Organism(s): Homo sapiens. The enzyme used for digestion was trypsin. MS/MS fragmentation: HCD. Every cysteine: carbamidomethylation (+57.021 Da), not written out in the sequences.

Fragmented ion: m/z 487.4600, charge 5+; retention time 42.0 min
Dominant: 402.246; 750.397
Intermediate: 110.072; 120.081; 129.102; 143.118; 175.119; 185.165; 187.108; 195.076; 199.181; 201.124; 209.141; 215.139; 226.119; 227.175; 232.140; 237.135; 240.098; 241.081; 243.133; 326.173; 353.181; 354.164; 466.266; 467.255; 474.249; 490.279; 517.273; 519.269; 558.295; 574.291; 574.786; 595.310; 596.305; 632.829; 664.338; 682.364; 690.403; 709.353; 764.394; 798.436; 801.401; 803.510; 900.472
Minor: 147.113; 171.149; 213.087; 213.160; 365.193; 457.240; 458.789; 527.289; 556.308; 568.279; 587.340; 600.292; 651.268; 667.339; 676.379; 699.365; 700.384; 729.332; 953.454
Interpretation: QEILENKDVVVQHVHFDGLGR as its M+1 isotope (probable, 90%)
Mods: none
Elemental formula: C107H170N32O33
Calculated mass: 2431.2608 Da
Explained intensity: 63%
Bond coverage: 10 of 20
Protein: Sorting and assembly machinery component 50 homolog (SAMM50, Q9Y512)
Position in protein: 37-57
Protein's organism: Homo sapiens
Neutral mass: 2432.264 Da (M+1 peak)
Residues whose order the peaks leave open: Q1-V9, V11-Q12, G18-L19
Ion assignments:
y1: 175.119
y2: 232.140
y4: 402.246
y5: 517.273
y6: 664.338
y7: 801.401
y8: 900.472
y9++: 519.269
y11++: 632.829
y12++: 682.364
y10-H2O++: 574.291
y10-NH3++: 574.786
b2-H2O: 240.098
b2-NH3: 241.081
b3-H2O: 353.181
b3-NH3: 354.164
b4-H2O: 466.266
b4-NH3: 467.255
b5-H2O: 595.310
b6-H2O: 709.353
b8-NH3: 953.454
internal IL-CO: 199.181
internal HV-CO: 209.141
internal EI-CO: 215.139
internal IL: 227.175
internal HV: 237.135
internal EI: 243.133
internal VQH: 365.193
internal NKDV: 457.240
immonium H: 110.072
immonium F: 120.081